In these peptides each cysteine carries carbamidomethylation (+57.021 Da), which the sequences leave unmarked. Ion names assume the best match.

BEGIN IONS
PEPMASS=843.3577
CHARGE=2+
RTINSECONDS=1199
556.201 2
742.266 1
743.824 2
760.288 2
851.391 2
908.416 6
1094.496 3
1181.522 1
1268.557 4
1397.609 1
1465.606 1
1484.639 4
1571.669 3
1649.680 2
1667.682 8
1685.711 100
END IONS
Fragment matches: 851.39 [y(7)]; 908.42 [y(8) +G]; 1094.50 [y(9) +W]; 1181.52 [y(10) +S]; 1268.56 [y(11) +S]; 1397.61 [y(12) +Q[Deamidated]]; 1484.64 [y(13) +S]; 1571.67 [y(14) +S]; 760.29 [b(7)-H2O]; 1685.71 [parent]
Candidate sequences:
1) NSSQ[Deamidated]SSWGTNDDMKK, 98%
Modifications: deamidation on Q4
Formula: C67H104N20O29S
Cleavages seen: 8 of 14

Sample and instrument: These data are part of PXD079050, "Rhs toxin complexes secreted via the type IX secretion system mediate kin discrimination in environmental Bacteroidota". Source organism: Chryseobacterium nematophagum. Overnight culture supernatants were filtered and proteins precipitated with TCA, then digested with trypsin by FASP. Peptides were run by nanoLC on a C18 Aurora column coupled to a timsTOF HT in DDA-PASEF mode. Experimental condition: material: culture supernatant (secreted proteins); genotype: wild type; time: overnight culture; extract: TCA precipitation. Digestion enzyme: trypsin. Acquisition was done on timsTOF HT.